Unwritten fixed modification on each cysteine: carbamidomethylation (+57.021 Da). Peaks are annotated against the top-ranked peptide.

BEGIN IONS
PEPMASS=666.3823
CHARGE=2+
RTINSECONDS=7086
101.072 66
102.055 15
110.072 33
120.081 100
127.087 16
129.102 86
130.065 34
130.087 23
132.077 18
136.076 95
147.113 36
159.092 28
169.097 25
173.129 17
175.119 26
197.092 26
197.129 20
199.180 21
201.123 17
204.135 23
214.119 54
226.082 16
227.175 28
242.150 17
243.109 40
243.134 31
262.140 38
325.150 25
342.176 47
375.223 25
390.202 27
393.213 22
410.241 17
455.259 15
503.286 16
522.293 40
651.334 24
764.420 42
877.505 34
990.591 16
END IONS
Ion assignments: 147.113 is y1 +K; 262.140 is y2 +D; 375.223 is y3 +L; 522.293 is y4 +F; 651.334 is y5 +E; 764.420 is y6 +I; 877.505 is y7 +I; 990.591 is y8 +L; 214.119 is b2 +VN; 342.176 is b3 +Q; 455.259 is b4 +L; 129.102 is y1-H2O; 130.087 is y1-NH3; 197.092 is b2-NH3; 325.150 is b3-NH3; 199.180 is LI-CO internal; 227.175 is LI internal; 242.150 is QL internal; 243.109 is NQ internal; 243.134 is IE internal; 390.202 is IEF internal; 503.286 is IIEF internal; 101.072 is Q immonium; 102.055 is E immonium; 120.081 is F immonium
Top candidate: VNQLIIEFLDK
Chance of being right: 99%
Monoisotopic mass: 1330.7497 Da
Bond coverage: 9 of 10
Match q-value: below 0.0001
Order taken from the database: V1-N2

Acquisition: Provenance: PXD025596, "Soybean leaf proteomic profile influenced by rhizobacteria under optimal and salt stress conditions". Sample species: Glycine max. Sample conditions: material: leaf; setting: growth chamber, vermiculite; time: 28 days after planting. Digestion of the proteins employed trypsin. Spectrometer: Q Exactive HF.